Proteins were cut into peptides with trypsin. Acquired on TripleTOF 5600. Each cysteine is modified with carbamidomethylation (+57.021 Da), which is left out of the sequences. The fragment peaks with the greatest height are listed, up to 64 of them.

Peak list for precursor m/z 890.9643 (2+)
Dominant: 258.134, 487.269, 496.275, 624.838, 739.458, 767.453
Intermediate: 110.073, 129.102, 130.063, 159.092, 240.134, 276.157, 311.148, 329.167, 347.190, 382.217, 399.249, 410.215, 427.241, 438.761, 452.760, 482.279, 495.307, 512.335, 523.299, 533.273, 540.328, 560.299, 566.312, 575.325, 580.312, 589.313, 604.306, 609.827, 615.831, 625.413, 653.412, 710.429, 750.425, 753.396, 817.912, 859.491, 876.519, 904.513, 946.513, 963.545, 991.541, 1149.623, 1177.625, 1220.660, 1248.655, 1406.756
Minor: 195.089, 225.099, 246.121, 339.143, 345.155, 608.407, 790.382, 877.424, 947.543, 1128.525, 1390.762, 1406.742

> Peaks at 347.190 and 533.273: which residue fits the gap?
The observed gap, 186.083, agrees with the residue mass of tryptophan (W), 186.079.

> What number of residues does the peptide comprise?
It has 17 residues.

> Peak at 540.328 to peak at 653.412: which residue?
Gap: 113.084 | Match: leucine or isoleucine (L/I) | Residue mass: 113.084

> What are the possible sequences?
{"RGGGVLIGGHSWAWAEK": 0.99}

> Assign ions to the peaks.
110.073 = immonium H, 129.102 = y1-H2O, 159.092 = immonium W, 195.089 = internal-GH, 225.099 = internal-HS, 276.157 = y2, 311.148 = b4-NH3, 339.143 = internal-GGHS, 345.155 = internal-SWA, 347.190 = y3, 399.249 = a5, 410.215 = b5-NH3, 427.241 = b5, 452.760 = b10^2+, 487.269 = b11-H2O^2+, 496.275 = b11^2+, 512.335 = a6, 523.299 = b6-NH3, 533.273 = y4, 540.328 = b6, 580.312 = b12-H2O^2+, 589.313 = b12^2+, 604.306 = y5, 615.831 = b13-H2O^2+, 624.838 = b13^2+, 625.413 = a7, 653.412 = b7, 710.429 = b8, 739.458 = a9, 750.425 = b9-NH3, 753.396 = b15^2+, 767.453 = b9, 790.382 = y6, 817.912 = b16^2+, 876.519 = a10, 877.424 = y7, 904.513 = b10, 963.545 = a11, 991.541 = b11, 1128.525 = y10, 1149.623 = a12, 1177.625 = b12, 1220.660 = a13, 1248.655 = b13

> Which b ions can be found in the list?
b5, b6, b7, b8, b9, b10, b11, b12, b13, b15 and b16.

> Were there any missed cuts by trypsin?
Total missed: 1 (after R1).

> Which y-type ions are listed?
y2, y3, y4, y5, y6, y7 and y10.

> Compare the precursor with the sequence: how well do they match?
Calculated m/z: 890.9657; error: -1.6 ppm.